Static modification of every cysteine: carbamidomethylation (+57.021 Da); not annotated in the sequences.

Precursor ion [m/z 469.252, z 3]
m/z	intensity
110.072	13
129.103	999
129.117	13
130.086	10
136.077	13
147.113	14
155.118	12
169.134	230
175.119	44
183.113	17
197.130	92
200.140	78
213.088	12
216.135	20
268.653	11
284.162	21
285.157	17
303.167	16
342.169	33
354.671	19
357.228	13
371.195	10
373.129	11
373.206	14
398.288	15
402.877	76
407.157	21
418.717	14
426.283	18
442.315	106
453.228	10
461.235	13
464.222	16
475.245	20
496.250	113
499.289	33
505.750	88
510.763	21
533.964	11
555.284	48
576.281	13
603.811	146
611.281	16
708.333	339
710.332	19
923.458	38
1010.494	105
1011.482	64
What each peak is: 136.077 = Imm-Y, 175.119 = y1, 183.113 = b2-NH3, 200.140 = b2, 284.162 = int(PVS), 285.157 = int(SSK-H2O), 303.167 = int(SSK), 354.671 = y6(2+), 371.195 = int(PVSS), 402.877 = y11(3+), 418.717 = y7(2+), 453.228 = y8-H2O(2+), 496.250 = y4, 499.289 = int(PVSSK), 505.750 = y9(2+), 555.284 = y10(2+), 603.811 = y11(2+), 611.281 = y5, 708.333 = y6, 923.458 = y8, 1010.494 = y9
Putative peptide: AKPVSSKPDSAYR (90%)
Elemental formula: C61H100N18O20
Calculated monoisotopic mass: 1404.7361 Da
Bonds covered: 9 of 12
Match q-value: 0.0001
Protein: Fatty acid CoA ligase Acsl3 (Acsl3, Q9CZW4)
Location: 57-69
Precursor neutral mass: 1404.734 Da
Stretches of unproven order: A1-K2, S10-Y12

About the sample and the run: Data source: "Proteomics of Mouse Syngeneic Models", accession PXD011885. Source species: Mus musculus. Sample details: strain: F9; tumor type: teratocarcinoma; extract: membrane-enriched fraction. Digestion: trypsin. The instrument in this experiment was Q Exactive; ions were fragmented by HCD.